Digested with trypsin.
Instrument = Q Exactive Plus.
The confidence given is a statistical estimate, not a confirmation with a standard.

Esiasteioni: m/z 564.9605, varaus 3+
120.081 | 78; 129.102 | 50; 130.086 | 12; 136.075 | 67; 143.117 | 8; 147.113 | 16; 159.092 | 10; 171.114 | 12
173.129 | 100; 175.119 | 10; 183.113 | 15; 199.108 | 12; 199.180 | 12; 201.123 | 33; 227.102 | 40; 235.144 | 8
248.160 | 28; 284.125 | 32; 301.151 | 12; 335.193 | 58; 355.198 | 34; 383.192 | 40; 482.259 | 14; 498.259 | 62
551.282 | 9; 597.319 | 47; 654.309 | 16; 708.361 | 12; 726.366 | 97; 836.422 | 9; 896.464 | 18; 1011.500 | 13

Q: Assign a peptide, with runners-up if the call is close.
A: SLPEGVVDGIEVYSTK - 99%

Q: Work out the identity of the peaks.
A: 129.102 = y1-H2O, 130.086 = y1-NH3, 136.075 = immonium Y, 143.117 = int GI-CO, 147.113 = y1, 171.114 = int GI, 173.129 = a2, 183.113 = b2-H2O, 199.108 = int PE-CO, 201.123 = b2, 227.102 = int PE, 248.160 = y2, 284.125 = int PEG, 335.193 = y3, 383.192 = int PEGV, 482.259 = int PEGVV, 498.259 = y4, 597.319 = y5, 708.361 = y6-H2O, 726.366 = y6, 836.422 = b9-H2O, 896.464 = y8, 1011.500 = y9